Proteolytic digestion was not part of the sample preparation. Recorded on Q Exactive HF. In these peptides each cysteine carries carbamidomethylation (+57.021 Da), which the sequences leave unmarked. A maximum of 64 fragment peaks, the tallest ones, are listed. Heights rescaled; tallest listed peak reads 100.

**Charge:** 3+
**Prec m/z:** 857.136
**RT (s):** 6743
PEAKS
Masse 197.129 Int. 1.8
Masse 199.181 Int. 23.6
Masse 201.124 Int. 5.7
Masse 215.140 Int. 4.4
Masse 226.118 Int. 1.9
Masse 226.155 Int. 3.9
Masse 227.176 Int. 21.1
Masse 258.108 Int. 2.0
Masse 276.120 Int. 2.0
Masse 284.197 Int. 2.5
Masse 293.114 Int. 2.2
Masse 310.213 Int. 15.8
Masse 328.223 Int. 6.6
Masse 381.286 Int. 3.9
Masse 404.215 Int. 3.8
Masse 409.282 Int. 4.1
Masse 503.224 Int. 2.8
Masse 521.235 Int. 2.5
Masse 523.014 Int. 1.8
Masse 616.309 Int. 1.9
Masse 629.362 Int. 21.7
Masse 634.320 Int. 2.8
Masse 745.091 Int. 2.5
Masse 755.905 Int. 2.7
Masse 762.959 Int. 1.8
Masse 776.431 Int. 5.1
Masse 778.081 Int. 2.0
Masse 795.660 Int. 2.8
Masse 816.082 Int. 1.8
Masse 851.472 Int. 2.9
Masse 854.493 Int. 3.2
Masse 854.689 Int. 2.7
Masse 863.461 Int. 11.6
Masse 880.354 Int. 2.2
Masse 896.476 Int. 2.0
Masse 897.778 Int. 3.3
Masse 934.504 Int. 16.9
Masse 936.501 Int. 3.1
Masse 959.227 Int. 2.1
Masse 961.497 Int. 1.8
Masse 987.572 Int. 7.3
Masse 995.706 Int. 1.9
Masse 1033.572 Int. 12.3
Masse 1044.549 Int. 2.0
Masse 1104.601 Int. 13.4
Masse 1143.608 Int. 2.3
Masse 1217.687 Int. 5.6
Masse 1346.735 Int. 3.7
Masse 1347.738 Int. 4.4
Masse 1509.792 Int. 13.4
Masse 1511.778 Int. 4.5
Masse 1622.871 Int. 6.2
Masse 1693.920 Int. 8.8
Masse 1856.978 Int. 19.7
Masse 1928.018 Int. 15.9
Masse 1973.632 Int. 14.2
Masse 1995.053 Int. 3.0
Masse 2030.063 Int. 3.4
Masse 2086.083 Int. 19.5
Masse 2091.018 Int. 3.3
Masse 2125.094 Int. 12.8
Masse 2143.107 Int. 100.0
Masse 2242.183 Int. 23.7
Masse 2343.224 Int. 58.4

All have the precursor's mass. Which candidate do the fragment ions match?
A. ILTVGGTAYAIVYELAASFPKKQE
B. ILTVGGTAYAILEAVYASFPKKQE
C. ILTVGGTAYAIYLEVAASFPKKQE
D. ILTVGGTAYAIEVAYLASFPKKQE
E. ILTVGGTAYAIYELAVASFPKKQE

Choose E, ILTVGGTAYAIYELAVASFPKKQE.

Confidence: 99%
Fragment matches:
* 276.120 = y2
* 404.215 = y3
* 629.362 = y5
* 776.431 = y6
* 863.461 = y7
* 934.504 = y8
* 1033.572 = y9
* 1104.601 = y10
* 1217.687 = y11
* 1346.735 = y12
* 1509.792 = y13
* 1622.871 = y14
* 1693.920 = y15
* 1856.978 = y16
* 1928.018 = y17
* 2086.083 = y19
* 2143.107 = y20
* 2242.183 = y21
* 2343.224 = y22
* 227.176 = b2
* 328.223 = b3
* 258.108 = y2-H2O
* 2125.094 = y20-H2O
* 310.213 = b3-H2O
* 409.282 = b4-H2O
* 199.181 = a2
* 197.129 = internal LT-H2O
* 201.124 = internal TV
* 215.140 = internal LT
* 226.155 = internal PK
* 284.197 = internal LAV
* 293.114 = internal YE
* 1347.738 = y12 iso1